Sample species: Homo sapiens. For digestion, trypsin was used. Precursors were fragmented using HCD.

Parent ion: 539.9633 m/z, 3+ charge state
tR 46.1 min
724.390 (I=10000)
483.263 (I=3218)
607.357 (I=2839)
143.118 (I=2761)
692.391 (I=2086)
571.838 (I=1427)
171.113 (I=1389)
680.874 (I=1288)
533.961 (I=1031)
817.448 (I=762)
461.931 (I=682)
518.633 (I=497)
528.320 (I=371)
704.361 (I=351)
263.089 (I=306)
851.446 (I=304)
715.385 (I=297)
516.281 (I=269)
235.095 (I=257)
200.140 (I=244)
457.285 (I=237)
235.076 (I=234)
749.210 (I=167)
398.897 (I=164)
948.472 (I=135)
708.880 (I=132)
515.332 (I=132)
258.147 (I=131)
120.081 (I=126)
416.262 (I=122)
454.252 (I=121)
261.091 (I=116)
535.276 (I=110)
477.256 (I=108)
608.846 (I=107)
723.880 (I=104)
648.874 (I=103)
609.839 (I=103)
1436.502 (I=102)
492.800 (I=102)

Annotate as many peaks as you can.
y3 416.262 | y4 515.332 | y7++ 457.285 | y8++ 492.800 | y9++ 528.320 | y10++ 571.838 | y11++ 607.357 | y12++ 680.874 | y12+++ 454.252 | y13++ 724.390 | y13+++ 483.263 | b2 171.113 | b3 258.147 | y12-CH4SO++ 648.874 | y13-CH4SO++ 692.391 | y13-H2O++ 715.385 | a2 143.118 | parent-CH4SO+++ 518.633 | parent-H2O+++ 533.961 | int. SM[Oxidation] 235.076

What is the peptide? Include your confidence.
AVSM[Oxidation]ASAARELVIQR
Estimated probability: 99%
Alternatives: none